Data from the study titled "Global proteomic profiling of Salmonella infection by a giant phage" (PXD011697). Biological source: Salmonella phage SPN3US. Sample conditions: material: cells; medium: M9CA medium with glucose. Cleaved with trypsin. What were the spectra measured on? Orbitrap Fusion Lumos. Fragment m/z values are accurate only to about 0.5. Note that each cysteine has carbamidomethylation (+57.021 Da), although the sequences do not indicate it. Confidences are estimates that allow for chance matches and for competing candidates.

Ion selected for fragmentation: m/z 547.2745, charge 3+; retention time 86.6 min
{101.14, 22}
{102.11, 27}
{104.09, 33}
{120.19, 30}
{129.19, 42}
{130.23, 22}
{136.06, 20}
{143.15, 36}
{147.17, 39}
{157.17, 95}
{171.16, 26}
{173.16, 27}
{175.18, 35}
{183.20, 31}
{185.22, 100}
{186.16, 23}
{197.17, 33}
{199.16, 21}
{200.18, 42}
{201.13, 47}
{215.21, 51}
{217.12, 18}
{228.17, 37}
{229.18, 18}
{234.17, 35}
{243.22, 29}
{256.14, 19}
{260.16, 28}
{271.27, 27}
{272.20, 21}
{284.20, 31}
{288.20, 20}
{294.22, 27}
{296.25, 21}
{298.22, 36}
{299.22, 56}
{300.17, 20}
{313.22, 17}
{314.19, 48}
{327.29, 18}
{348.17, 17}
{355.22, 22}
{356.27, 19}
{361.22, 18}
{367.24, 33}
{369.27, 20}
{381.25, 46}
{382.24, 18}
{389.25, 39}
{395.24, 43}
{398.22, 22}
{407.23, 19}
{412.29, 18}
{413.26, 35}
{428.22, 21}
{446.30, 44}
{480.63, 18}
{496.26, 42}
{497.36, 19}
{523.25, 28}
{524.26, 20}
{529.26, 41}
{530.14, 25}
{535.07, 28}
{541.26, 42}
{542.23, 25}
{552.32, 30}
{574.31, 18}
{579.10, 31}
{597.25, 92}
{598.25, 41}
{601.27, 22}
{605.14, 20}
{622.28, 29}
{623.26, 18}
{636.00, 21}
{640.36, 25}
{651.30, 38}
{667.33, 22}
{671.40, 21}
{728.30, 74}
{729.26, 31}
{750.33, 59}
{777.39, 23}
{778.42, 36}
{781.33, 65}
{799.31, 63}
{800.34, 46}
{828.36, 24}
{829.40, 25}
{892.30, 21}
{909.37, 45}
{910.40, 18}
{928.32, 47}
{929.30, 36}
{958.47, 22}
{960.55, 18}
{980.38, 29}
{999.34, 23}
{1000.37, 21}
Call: AAMQYDPLVDEIFK - 0.90; ELAVQVAEAMTDFSK picked at isotope +1 - 0.05
The fragments do not clearly separate these candidates.
Modified residues: none
Theoretical neutral mass: 1638.7963 Da
Precursor error: +3.2 ppm
Matched intensity: 14%
Measured neutral mass: 1638.802 Da
Residues whose order the peaks leave open: M3-D6, D10-E11
Ions assigned, assuming the first: [(104.09, "immonium M"), (120.19, "immonium F"), (136.06, "immonium Y"), (143.15, "b2"), (147.17, "y1"), (256.14, "b3-H2O"), (294.22, "y2"), (389.25, "b7++ or y3-H2O"), (407.23, "y3"), (480.63, "y8++"), (541.26, "precursor-H2O+++"), (651.30, "y5"), (750.33, "y6"), (777.39, "b7"), (960.55, "y8")]